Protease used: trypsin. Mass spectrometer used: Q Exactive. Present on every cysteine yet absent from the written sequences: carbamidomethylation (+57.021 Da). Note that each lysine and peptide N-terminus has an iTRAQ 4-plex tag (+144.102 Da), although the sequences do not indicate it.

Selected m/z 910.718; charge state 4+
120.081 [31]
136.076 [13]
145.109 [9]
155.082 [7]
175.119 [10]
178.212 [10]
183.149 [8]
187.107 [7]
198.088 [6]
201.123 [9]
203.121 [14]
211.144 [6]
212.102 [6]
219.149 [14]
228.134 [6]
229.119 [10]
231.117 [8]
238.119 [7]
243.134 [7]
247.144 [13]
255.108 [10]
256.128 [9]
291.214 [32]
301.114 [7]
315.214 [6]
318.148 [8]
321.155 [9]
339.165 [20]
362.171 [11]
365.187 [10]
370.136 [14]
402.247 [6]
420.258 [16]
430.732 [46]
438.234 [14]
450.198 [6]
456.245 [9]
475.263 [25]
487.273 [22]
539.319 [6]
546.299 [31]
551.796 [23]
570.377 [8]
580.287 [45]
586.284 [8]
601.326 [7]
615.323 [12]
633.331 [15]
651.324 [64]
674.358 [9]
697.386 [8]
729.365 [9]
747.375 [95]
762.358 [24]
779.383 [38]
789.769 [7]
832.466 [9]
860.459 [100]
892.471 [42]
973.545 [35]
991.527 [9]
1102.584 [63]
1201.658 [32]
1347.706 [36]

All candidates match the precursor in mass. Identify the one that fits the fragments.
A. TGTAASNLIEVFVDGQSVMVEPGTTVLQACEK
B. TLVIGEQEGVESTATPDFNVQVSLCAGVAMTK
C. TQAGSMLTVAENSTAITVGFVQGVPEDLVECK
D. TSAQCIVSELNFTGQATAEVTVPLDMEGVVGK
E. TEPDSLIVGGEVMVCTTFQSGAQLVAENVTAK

Answer: A
Matches (b and y ions) = 17 for A, 1 for B, 2 for C, 2 for D and 1 for E.

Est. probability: 99%
What each peak is: y1 = 291.21 | y2 = 420.26 | y3 = 580.29 | y4 = 651.32 | y5 = 779.38 | y6 = 892.47 | y7 = 991.53 | y11 = 1347.71 | y11++ = 674.36 | b4 = 475.26 | b5 = 546.30 | b6 = 633.33 | b7 = 747.38 | b8 = 860.46 | b9 = 973.55 | b10 = 1102.58 | b11 = 1201.66 | y2-H2O = 402.25 | y5-NH3 = 762.36 | b6-H2O = 615.32 | b7-H2O = 729.37 | a8 = 832.47 | internal-PG = 155.08 | internal-SV = 187.11 | internal-TV = 201.12 | internal-VM-CO = 203.12 | internal-VF-CO = 219.15 | internal-NL = 228.13 | internal-EV = 229.12 | internal-VM = 231.12 | internal-PGT-H2O = 238.12 | internal-IE = 243.13 | internal-VF = 247.14 | internal-PGT = 256.13 | internal-DGQ = 301.11 | internal-SVM = 318.15 | internal-FVD = 362.17 | internal-PGTTV = 456.25 | imm F = 120.08 | cleaved tag = 145.11